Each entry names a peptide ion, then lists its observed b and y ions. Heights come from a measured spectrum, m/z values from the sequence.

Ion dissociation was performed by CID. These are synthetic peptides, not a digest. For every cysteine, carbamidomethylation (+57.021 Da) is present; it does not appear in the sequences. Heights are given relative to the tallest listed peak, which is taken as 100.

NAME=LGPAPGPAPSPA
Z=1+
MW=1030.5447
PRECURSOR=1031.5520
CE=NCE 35
MZ | rel_int (%) | label
---: | ---: | ---:
339.203 | 3.0 | b4
436.255 | 2.0 | b5
442.230 | 4.0 | y5
590.330 | 4.0 | b7
596.304 | 100.0 | y7
764.394 | 9.0 | y9
942.504 | 22.0 | b11
END

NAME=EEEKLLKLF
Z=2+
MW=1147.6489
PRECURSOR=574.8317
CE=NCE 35
MZ | rel_int (%) | label
---: | ---: | ---:
166.086 | 11.8 | y1
259.092 | 9.8 | b2
279.170 | 64.7 | y2
381.268 | 11.8 | y6²⁺
388.135 | 7.8 | b3
407.265 | 49.0 | y3
435.750 | 5.9 | b7²⁺
445.789 | 33.3 | y7²⁺
492.292 | 100.0 | b8²⁺
510.310 | 21.6 | y8²⁺
516.230 | 5.9 | b4
520.349 | 31.4 | y4
629.314 | 11.8 | b5
633.433 | 25.5 | y5
742.398 | 39.2 | b6
761.528 | 23.5 | y6
870.493 | 51.0 | b7
890.571 | 23.5 | y7
983.577 | 7.8 | b8
END

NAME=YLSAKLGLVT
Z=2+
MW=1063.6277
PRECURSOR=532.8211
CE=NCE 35
MZ | rel_int (%) | label
---: | ---: | ---:
219.134 | 3.0 | y2
277.155 | 26.0 | b2
332.218 | 1.0 | y3
364.187 | 4.0 | b3
389.239 | 1.0 | y4
423.758 | 2.0 | b8²⁺
435.224 | 2.0 | b4
451.289 | 3.0 | y9²⁺
473.292 | 31.0 | b9²⁺
502.324 | 8.0 | y5
563.319 | 4.0 | b5
630.419 | 6.0 | y6
676.403 | 4.0 | b6
701.456 | 8.0 | y7
733.424 | 3.0 | b7
788.488 | 100.0 | y8
846.508 | 13.0 | b8
901.572 | 2.0 | y9
945.577 | 16.0 | b9
END

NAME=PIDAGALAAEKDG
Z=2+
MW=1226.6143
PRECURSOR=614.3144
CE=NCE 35
MZ | rel_int (%) | label
---: | ---: | ---:
191.066 | 1.0 | y2
211.144 | 10.0 | b2
319.161 | 12.0 | y3
326.171 | 27.0 | b3
397.208 | 15.0 | b4
448.204 | 11.0 | y4
451.733 | 1.0 | y10²⁺
454.230 | 7.0 | b5
519.241 | 30.0 | y5
525.267 | 35.0 | b6
565.788 | 4.0 | y12²⁺
576.798 | 100.0 | b12²⁺
590.278 | 37.0 | y6
638.351 | 16.0 | b7
703.362 | 25.0 | y7
709.388 | 19.0 | b8
774.399 | 13.0 | y8
780.425 | 11.0 | b9
831.421 | 37.0 | y9
902.458 | 21.0 | y10
909.468 | 29.0 | b10
1017.485 | 80.0 | y11
1037.563 | 6.0 | b11
1130.569 | 7.0 | y12
END